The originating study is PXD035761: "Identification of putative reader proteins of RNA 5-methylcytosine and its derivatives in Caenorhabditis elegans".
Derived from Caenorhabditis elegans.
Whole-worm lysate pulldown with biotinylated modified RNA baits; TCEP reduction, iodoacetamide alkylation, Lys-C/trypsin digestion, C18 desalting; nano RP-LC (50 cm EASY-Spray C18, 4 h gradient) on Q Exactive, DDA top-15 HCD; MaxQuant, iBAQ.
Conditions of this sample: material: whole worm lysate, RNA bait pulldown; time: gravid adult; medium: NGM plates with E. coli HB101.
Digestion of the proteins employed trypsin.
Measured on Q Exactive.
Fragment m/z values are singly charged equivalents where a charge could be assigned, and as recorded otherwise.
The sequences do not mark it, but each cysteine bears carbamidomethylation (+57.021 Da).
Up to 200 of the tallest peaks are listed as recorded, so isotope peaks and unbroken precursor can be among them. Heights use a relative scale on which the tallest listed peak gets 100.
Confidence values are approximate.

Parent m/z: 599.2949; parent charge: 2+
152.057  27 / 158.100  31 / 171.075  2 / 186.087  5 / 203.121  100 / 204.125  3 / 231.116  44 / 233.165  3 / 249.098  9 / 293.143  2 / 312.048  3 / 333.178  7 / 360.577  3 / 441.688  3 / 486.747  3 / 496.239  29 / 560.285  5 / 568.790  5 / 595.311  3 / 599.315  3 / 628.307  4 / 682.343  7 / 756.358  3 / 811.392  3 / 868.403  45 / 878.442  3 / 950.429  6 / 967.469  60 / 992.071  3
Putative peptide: MVVGESVYGEK
Probability: 0.99
Monoisotopic mass: 1196.5747 Da | Precursor mass error: +0.4 ppm | Cleavages seen: 7 of 10 | Protein: rRNA 2'-O-methyltransferase fibrillarin (fib-1, Q22053) | Species: Caenorhabditis elegans | Order taken from the database: M1-V2, G9-K11
Labelled peaks:
333.178 y3
496.239 y4
595.311 y5
682.343 y6
811.392 y7
868.403 y8
967.469 y9
231.116 b2
203.121 a2
204.125 a2 M+1